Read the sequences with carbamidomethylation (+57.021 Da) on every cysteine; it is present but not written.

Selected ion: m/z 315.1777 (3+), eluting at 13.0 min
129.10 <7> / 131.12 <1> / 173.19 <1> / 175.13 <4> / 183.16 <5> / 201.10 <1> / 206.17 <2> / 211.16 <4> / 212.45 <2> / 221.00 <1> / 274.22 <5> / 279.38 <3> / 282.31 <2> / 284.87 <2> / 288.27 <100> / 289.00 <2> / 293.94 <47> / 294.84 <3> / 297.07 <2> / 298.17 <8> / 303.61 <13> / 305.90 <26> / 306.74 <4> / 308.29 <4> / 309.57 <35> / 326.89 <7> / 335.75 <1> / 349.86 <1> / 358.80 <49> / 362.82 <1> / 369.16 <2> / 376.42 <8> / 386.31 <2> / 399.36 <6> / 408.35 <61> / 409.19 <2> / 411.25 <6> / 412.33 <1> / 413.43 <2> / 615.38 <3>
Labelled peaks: 175.13 [y1], 274.22 [y2], 411.25 [y3], 615.38 [y5], 308.29 [y5^2+], 358.80 [y6^2+], 408.35 [y7^2+], 211.16 [b2-NH3], 309.57 [p-H2O^3+], 412.33 [y3 13C]
Assignment: KVTGM[+15.9949]HVR 99%
Modified residues: oxidation on M5; Molecular formula: C39H70N14O11S; Monoisotopic mass: 942.5069 Da; Error: +4.6 ppm; Intensity explained: 39%; Bonds covered: 6 of 7; Protein's organism: Mycobacterium tuberculosis; Precursor neutral mass: 942.511 Da

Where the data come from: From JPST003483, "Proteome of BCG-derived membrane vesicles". Sample species: Mycobacterium tuberculosis variant bovis BCG. Vesicle proteins (10 µg) separated by 12% SDS-PAGE, Coomassie stained, 4 gel pieces per lane excised, reduced, alkylated, trypsin in-gel digested; nanoLC-MS/MS on Orbitrap Velos Pro with Advance UHPLC. Recorded for this sample: strain: BCG; material: membrane vesicles; extract: SDS-PAGE in-gel tryptic digest. Proteolysis: trypsin. The spectra were recorded on LTQ Orbitrap Velos Pro. Fragment masses are of low resolution, good to about 0.5 m/z.